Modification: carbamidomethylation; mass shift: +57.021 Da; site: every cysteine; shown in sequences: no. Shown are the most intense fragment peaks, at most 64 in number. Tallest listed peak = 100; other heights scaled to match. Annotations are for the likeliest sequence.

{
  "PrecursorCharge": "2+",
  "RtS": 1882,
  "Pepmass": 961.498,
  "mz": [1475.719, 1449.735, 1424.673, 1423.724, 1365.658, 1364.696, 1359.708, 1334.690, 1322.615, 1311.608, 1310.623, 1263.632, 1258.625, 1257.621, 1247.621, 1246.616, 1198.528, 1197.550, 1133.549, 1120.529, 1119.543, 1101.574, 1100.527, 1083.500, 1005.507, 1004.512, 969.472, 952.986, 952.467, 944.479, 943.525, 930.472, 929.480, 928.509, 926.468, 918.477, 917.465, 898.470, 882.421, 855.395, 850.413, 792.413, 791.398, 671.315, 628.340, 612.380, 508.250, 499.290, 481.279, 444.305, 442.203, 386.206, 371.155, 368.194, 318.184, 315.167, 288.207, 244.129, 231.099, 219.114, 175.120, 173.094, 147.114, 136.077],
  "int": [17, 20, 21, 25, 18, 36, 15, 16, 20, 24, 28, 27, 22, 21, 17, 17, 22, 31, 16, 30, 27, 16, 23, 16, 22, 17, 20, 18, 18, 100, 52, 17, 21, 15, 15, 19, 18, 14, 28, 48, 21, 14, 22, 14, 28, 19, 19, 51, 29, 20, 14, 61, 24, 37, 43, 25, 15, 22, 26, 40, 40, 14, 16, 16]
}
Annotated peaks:
* 147.114 = y1 +K
* 508.250 = y4 +M[Oxidation]DV
* 671.315 = y5 +Y
* 855.395 = y7 +PS
* 1083.500 = y9 +NN
* 1197.550 = y10 +N
* 1310.623 = y11 +L
* 1423.724 = y12 +I
* 173.094 = b2 +TA
* 244.129 = b3 +A
* 315.167 = b4 +A
* 386.206 = b5 +A
* 499.290 = b6 +I
* 612.380 = b7 +I
* 791.398 = y7-CH4SO
* 1246.616 = y11-CH4SO
* 1359.708 = y12-CH4SO
* 368.194 = b5-H2O
* 481.279 = b6-H2O
* 952.467 = parent-H2O++
* 952.986 = parent-NH3++
* 136.077 = immonium Y
* 1247.621 = y11-CH4SO 13C
Candidate: TAAAAIILNNNPSYM[Oxidation]DVK, very high
Theoretical neutral mass: 1920.9615 Da
Matched intensity: 36%
Bond coverage: 12 of 17
Organism: Homo sapiens
Observed mass: 1920.981 Da

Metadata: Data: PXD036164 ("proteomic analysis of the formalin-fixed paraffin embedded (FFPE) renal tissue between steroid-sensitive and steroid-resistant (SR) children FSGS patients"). Organism(s): Homo sapiens. FFPE sections deparaffinized (xylene, ethanol series), lysed/reduced/alkylated at 99°C, trypsin digested, C18 desalted; EASY-nLC 1200 C18 75 min gradient on Q Exactive HF-X, DDA, HCD. Digested with trypsin. The technique used to fragment the peptides was HCD.